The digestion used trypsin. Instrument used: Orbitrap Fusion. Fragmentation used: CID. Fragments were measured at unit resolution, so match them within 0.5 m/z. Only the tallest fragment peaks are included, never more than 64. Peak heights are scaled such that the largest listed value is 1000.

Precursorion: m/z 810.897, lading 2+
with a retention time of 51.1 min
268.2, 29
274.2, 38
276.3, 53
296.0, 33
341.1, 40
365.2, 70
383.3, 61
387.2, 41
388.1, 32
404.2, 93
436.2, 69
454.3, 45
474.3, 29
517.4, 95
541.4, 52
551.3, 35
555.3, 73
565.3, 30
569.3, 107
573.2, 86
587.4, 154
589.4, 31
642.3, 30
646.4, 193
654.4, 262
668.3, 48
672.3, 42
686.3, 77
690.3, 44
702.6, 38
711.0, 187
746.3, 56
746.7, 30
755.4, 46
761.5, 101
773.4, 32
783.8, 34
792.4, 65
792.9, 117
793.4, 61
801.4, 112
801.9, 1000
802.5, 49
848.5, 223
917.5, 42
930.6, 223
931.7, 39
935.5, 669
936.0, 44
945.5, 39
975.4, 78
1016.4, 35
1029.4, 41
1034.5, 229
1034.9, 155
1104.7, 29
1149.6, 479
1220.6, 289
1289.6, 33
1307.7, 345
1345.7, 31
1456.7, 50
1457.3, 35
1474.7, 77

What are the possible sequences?
EAISADVSSDELKEK - 0.99

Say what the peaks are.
[(276.3, "y2"), (383.3, "b4-H2O"), (387.2, "y3-NH3"), (404.2, "y3"), (454.3, "b5-H2O"), (517.4, "y4"), (569.3, "b6-H2O"), (587.4, "b6"), (646.4, "y5"), (654.4, "y12++"), (668.3, "b7-H2O"), (686.3, "b7"), (711.0, "y13++"), (755.4, "b8-H2O"), (761.5, "y6"), (773.4, "b8"), (801.9, "parent-H2O++"), (848.5, "y7"), (917.5, "y8-H2O"), (935.5, "y8"), (975.4, "b10"), (1034.5, "y9"), (1149.6, "y10"), (1220.6, "y11"), (1289.6, "y12-H2O"), (1307.7, "y12"), (1345.7, "b13"), (1456.7, "b14-H2O")]

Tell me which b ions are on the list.
b6, b7, b8, b10 and b13.

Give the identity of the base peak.
m/z 801.9 is labelled parent-H2O++, which refers to the whole peptide after loss of water.

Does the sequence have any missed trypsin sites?
1 missed: after K13.